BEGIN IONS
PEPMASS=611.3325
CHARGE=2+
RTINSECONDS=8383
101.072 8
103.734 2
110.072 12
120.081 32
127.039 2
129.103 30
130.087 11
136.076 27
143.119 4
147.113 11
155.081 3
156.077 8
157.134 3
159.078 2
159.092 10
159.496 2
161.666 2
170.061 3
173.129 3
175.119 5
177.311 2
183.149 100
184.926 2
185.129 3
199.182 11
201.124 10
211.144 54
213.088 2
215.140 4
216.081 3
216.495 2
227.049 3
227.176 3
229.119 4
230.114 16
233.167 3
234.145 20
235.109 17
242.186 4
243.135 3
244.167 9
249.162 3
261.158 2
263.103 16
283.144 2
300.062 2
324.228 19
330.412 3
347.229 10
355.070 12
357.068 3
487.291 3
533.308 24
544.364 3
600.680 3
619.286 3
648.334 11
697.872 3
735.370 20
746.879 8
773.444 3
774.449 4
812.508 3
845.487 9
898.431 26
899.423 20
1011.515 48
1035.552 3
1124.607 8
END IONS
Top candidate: PILYSN(deam)WLSK (99%)
Elemental formula: C59H88N12O16 | Explained intensity: 63% | Cleavages seen: 9 of 9 | Protein: Cytoplasmic dynein 1 heavy chain 1 (DYNC1H1, Q14204) | Residues: 2870-2879
Fragment annotation:
* 129.103 = y1-18
* 130.087 = y1-17
* 136.076 = Imm-Y
* 147.113 = y1
* 159.092 = Imm-W
* 173.129 = LS-28 internal
* 183.149 = a2
* 199.182 = IL-28 internal
* 201.124 = LS internal
* 211.144 = b2
* 227.176 = IL internal
* 234.145 = y2
* 324.228 = b3
* 347.229 = y3
* 487.291 = b4
* 533.308 = y4
* 648.334 = y5
* 735.370 = y6
* 898.431 = y7
* 1011.515 = y8
* 1124.607 = y9

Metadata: The material is from Homo sapiens. Recorded for this sample: strain: MCF7; material: cell line. Digestion of the proteins employed trypsin. Frag. method: HCD.